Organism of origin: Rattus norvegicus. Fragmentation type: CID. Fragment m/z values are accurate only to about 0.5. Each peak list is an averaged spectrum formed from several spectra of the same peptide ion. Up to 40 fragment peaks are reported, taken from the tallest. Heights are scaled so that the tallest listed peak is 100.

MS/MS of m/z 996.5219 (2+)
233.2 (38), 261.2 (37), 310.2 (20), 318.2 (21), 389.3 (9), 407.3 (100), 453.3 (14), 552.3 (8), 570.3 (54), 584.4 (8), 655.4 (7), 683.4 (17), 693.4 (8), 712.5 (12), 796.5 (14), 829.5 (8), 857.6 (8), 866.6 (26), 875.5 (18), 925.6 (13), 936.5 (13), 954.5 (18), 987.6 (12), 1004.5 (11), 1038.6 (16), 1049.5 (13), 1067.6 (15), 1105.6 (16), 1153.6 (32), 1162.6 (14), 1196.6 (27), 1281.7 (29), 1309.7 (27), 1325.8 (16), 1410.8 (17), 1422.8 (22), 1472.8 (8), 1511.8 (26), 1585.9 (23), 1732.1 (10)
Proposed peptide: FLGYTEKDIELLYPYK - 99%
Modifications: none | Calculated mass: 1991.0292 Da | Cleavages seen: 13 of 15 | From protein: Epoxide hydrolase 1 (Ephx1, P07687) | Taxon: Rattus norvegicus | Stretches of unproven order: F1-L2, Y15-K16
Fragment matches: 407.3 y3, 570.3 y4, 233.2 a2, 261.2 b2, 1153.6 y9, 1281.7 y10, 1196.6 b10, 1309.7 b11, 866.6 y14^2, 1511.8 y12, 1585.9 b13, 1422.8 b12, 318.2 b3, 310.2 y2, 954.5 b8, 683.4 y5, 1410.8 y11, 1038.6 y8, 1067.6 b9, 453.3 a4, 796.5 y6, 1049.5 b9-H2O, 925.6 y7, 936.5 b8-H2O, 987.6 p-H2O^2, 1732.1 y14, 389.3 y3-H2O, 552.3 y4-H2O, 857.6 y14-H2O^2, 693.4 b6-H2O, 655.4 b11^2